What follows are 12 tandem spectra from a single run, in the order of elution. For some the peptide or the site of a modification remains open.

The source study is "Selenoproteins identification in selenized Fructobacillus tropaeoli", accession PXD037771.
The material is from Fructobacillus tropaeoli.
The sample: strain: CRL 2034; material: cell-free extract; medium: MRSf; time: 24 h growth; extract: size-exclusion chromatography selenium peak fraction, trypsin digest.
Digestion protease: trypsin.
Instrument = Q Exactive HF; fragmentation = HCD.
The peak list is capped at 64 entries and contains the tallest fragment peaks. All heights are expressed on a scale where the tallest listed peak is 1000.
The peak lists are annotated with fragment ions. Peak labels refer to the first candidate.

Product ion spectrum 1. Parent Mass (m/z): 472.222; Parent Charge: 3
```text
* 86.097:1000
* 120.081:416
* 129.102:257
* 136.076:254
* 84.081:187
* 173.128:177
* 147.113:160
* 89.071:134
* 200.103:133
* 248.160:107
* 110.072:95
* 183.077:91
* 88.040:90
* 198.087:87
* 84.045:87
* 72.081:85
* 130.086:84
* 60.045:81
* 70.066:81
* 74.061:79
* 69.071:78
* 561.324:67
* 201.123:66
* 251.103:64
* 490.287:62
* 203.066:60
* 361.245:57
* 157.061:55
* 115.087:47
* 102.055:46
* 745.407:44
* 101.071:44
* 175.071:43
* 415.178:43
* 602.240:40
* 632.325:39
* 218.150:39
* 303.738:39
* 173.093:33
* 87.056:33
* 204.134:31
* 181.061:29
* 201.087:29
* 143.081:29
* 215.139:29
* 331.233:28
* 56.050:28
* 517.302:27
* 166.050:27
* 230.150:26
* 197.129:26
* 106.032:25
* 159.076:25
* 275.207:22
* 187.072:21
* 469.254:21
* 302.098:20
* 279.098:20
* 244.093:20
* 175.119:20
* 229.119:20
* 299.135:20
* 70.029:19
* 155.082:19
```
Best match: unidentified

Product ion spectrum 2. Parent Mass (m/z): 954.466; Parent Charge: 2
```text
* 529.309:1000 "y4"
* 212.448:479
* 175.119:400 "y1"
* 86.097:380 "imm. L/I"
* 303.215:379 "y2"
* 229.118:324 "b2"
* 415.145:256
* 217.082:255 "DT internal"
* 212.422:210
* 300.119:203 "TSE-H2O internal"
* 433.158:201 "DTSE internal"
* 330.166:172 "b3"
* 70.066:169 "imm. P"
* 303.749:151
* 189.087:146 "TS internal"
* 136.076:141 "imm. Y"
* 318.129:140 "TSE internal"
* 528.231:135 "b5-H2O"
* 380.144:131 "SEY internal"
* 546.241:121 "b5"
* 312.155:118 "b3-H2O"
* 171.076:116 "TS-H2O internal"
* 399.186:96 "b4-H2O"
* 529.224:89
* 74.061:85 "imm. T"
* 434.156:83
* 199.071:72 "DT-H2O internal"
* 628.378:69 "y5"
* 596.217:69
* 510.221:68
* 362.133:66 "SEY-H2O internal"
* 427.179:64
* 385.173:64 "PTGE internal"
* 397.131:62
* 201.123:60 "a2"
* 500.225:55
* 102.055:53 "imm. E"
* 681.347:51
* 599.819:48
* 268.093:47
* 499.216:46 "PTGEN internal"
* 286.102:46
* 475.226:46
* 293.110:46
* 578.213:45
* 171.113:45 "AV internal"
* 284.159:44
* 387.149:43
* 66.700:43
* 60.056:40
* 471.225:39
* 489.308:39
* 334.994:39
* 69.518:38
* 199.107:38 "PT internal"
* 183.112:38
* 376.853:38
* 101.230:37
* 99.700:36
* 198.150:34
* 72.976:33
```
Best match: IDTSEYPTGENAVPEKR via the M+2 peak
Assignment confidence: 80%

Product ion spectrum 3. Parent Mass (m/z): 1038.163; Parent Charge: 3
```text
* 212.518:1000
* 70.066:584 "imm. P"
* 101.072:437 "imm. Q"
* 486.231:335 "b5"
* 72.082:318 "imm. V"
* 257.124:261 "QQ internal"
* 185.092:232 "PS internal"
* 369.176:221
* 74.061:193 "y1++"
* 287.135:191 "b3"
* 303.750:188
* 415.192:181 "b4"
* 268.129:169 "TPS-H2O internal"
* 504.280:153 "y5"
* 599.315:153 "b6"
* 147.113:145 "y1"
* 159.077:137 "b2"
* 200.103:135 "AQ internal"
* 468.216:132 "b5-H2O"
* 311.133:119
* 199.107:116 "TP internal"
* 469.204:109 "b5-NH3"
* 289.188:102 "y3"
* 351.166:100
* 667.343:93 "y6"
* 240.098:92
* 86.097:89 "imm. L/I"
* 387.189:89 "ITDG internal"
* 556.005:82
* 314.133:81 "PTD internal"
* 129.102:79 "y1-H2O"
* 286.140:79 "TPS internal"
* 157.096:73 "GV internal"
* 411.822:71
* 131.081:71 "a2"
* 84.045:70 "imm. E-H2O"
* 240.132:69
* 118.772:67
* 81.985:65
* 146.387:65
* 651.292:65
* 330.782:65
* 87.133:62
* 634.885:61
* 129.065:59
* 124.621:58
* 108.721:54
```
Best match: SAQQAITDGENGVTTPSTTPTDQAAYTNAAK via the M+3 peak
Assignment confidence: 85%
Other possibilities: SAQQAITDGEN[Deamidated]GVTTPSTTPTDQAAYTNAAK via the M+2 peak, 5%
Mods: none | Matched intensity: 65%

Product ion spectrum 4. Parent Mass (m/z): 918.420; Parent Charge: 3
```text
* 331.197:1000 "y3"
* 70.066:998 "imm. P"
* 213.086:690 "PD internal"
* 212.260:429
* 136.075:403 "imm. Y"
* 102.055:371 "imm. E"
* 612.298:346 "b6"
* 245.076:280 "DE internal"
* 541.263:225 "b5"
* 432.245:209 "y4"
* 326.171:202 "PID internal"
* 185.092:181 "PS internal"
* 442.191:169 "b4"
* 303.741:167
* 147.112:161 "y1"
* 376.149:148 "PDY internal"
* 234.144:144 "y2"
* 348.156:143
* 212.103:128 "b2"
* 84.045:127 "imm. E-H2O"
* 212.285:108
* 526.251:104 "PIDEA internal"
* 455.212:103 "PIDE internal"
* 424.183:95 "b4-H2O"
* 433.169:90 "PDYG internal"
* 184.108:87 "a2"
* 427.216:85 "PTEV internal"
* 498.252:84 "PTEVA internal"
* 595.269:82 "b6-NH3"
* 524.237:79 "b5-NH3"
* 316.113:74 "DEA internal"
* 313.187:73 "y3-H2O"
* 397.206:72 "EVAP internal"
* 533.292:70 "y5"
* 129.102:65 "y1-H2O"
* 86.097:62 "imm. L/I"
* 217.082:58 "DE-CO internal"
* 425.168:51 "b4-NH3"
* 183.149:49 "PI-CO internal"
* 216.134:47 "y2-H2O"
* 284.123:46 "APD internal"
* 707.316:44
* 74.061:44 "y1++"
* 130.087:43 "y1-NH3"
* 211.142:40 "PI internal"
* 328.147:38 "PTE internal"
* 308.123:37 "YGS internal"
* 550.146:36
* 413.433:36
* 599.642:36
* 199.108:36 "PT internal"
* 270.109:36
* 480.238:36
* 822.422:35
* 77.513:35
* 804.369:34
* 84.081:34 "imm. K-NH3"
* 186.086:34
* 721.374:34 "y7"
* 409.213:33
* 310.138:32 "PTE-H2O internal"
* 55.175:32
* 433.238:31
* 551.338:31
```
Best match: NPTEVAPIDEAPDYGSSSNSSTTTPSK via the M+1 peak
Assignment confidence: 90%
Mods: none | Matched intensity: 85%

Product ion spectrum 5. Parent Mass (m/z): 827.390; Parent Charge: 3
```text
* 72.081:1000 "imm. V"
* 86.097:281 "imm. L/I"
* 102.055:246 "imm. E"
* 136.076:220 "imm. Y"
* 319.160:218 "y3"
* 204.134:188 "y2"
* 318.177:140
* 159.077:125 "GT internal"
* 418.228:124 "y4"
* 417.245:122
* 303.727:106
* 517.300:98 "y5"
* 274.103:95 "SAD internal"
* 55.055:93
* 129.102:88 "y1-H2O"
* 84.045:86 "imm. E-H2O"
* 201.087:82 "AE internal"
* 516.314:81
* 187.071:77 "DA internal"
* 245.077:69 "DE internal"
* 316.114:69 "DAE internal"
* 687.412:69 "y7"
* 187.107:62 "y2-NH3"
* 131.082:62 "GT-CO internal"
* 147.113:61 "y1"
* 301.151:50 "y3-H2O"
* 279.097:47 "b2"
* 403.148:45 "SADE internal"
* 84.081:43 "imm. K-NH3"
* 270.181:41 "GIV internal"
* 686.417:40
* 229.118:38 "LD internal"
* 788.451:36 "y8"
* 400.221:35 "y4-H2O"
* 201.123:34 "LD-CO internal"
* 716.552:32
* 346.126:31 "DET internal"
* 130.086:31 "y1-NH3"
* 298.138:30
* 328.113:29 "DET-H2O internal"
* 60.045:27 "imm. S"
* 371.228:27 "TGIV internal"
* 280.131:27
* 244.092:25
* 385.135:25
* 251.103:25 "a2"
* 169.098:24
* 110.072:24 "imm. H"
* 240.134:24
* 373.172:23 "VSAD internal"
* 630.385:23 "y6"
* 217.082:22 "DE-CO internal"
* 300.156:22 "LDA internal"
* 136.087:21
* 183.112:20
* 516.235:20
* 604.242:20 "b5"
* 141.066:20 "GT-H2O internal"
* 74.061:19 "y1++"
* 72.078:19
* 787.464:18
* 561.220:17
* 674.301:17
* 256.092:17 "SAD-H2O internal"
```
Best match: YDSTHGTLDAEVSADETGIVVN[Deamidated]GK via the M+1 peak
Assignment confidence: 85%
Other possibilities: YDSTHGTLDAEVSADETGIVVNGK via the M+2 peak, 5%
Mods: deamidation on N22 | Matched intensity: 82%

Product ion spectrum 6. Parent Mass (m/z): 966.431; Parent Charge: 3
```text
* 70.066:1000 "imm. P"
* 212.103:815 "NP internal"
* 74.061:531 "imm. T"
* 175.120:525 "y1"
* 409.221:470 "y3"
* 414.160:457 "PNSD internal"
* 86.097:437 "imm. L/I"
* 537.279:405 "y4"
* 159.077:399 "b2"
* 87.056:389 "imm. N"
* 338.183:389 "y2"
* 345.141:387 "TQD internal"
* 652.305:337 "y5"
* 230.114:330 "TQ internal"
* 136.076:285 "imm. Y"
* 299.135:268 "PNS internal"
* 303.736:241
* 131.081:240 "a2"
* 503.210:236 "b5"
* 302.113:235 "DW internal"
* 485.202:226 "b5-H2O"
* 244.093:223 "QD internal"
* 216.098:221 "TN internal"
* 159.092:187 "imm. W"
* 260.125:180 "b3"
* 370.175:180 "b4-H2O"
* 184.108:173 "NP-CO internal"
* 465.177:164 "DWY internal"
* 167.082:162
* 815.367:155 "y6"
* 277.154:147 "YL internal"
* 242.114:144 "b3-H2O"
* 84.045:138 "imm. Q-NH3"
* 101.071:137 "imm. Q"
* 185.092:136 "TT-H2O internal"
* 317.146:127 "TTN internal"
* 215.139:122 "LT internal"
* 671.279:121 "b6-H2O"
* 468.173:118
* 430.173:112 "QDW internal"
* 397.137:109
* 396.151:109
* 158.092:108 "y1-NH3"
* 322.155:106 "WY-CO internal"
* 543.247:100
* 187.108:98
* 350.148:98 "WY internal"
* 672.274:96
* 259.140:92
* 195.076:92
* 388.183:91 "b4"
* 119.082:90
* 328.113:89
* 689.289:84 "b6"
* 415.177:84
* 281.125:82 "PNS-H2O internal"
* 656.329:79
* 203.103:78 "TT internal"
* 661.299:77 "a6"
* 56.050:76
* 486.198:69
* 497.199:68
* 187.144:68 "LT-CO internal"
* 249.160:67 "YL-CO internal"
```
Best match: SATQDWYLTTNPNSDTTNAYDQAYR via the M+1 peak
Assignment confidence: 85%
Mods: none | Matched intensity: 87%

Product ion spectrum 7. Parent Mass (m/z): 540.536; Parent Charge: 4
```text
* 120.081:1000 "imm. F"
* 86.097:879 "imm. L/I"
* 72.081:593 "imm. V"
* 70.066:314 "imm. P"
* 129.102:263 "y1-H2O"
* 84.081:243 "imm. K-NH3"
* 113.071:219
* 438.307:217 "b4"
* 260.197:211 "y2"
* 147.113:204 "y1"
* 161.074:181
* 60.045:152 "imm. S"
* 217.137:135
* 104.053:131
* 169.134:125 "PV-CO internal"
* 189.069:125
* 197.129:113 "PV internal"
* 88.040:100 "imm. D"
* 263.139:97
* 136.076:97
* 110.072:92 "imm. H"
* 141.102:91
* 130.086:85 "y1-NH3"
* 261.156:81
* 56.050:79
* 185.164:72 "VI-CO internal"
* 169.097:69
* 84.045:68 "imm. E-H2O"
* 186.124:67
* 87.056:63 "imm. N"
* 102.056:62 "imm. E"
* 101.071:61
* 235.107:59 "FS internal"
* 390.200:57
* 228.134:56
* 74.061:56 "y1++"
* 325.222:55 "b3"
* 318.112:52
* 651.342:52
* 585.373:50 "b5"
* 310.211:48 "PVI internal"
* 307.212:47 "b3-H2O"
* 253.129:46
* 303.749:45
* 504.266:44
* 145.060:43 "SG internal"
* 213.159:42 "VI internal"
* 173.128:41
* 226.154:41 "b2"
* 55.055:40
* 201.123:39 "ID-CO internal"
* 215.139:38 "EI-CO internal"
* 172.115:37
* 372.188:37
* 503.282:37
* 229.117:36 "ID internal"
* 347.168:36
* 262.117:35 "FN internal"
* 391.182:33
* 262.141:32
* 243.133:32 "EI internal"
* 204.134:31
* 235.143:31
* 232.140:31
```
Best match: KPVIFSGDFNVAHEEIDLK via the M+1 peak
Assignment confidence: 65%

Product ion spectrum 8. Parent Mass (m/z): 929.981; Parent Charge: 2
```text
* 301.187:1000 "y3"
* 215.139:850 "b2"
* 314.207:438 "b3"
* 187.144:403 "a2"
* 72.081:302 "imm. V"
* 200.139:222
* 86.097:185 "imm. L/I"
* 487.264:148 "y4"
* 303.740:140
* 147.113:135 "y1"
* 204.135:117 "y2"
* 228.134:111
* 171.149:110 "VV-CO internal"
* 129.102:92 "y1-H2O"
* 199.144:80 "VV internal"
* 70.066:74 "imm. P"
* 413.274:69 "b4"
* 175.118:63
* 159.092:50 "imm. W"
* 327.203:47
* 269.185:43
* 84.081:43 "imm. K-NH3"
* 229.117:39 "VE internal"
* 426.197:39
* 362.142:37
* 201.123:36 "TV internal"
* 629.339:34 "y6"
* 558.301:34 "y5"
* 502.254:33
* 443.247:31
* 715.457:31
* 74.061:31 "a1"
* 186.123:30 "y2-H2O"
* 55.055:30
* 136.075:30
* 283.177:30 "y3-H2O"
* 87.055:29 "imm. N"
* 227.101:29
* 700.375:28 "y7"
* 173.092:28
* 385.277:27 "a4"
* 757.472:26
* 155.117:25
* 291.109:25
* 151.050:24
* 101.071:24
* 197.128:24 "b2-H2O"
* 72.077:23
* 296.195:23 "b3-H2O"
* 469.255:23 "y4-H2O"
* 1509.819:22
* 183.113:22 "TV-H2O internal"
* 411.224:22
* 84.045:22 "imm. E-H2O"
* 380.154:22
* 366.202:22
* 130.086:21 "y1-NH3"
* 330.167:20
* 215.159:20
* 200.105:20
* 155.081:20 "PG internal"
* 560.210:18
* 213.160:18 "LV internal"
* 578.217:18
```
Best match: TLVVENNGTVMAAAWPGK via the M+1 peak
Assignment confidence: 98%
Mods: none | Matched intensity: 79%

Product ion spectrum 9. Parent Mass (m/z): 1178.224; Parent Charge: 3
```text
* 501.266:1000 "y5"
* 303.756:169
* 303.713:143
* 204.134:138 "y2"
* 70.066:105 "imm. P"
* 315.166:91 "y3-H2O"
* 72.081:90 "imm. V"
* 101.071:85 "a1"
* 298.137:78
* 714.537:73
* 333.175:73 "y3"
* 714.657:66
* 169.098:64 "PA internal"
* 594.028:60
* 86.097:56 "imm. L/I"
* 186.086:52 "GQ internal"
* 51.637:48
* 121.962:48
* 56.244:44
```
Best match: QALTTN[Deamidated]GIQEVGQVGDDFDPNTMQGVQSVPAEGK via the M+1 peak
Assignment confidence: 45%
Other possibilities: QALTTNGIQEVGQVGDDFDPN[Deamidated]TMQGVQSVPAEGK via the M+1 peak, 5%

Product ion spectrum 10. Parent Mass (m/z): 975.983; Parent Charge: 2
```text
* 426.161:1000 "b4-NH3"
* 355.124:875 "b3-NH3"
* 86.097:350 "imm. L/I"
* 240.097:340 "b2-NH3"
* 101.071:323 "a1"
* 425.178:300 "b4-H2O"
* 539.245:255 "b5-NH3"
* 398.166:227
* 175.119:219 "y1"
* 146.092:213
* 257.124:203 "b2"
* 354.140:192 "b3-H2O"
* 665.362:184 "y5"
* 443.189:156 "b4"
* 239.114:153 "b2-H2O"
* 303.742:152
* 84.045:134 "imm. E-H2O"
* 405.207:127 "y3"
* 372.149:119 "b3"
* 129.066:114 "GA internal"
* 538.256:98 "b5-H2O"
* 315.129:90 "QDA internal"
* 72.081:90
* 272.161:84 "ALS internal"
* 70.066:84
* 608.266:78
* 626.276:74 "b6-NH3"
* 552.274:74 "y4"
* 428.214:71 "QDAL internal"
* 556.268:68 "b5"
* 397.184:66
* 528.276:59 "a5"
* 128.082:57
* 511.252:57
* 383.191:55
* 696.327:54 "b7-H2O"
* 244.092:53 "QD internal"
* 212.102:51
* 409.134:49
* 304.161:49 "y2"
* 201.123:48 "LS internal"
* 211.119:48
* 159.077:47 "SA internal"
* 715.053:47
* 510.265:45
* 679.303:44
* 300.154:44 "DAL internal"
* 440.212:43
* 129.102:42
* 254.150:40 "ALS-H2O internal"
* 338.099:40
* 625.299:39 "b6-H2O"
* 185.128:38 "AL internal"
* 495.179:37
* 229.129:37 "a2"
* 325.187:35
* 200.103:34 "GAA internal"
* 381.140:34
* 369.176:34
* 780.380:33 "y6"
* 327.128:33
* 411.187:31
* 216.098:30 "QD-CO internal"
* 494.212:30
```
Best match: QQDALSALSGGAADLFTER via the M+1 peak
Assignment confidence: 99%
Mods: none | Matched intensity: 78%

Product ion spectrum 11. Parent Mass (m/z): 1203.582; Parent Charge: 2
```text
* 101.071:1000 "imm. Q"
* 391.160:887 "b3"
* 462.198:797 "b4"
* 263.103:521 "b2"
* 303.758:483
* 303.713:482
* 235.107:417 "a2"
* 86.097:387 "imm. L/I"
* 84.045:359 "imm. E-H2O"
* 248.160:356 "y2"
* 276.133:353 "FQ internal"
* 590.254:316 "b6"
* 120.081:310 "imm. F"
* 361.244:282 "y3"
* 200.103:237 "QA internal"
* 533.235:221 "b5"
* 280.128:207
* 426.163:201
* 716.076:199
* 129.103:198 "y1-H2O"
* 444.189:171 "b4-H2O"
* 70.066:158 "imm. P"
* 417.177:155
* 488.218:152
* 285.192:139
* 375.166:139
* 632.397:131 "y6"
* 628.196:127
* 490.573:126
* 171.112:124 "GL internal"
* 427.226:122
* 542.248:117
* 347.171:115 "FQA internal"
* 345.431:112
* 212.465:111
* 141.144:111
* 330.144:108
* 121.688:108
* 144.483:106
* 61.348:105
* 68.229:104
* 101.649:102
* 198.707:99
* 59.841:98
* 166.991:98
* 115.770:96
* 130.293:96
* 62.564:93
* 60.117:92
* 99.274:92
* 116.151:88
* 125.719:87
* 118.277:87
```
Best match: DFQAAGLNPSYSENFMGTLLTK via the M+2 peak
Assignment confidence: 90%
Mods: none | Matched intensity: 61%

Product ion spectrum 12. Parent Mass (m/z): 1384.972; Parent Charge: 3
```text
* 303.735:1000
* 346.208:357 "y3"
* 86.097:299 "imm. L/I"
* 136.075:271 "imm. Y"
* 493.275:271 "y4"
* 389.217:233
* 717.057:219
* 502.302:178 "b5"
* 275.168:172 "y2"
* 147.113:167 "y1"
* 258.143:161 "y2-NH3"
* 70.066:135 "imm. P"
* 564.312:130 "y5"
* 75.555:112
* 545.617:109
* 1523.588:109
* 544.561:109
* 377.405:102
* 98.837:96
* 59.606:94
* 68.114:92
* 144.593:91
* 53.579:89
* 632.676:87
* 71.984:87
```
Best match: AIIGFIDGTEAPAPEDSADYALIGDEDAAFEN[Deamidated]GSYAFAQK via the M+2 peak
Assignment confidence: 60%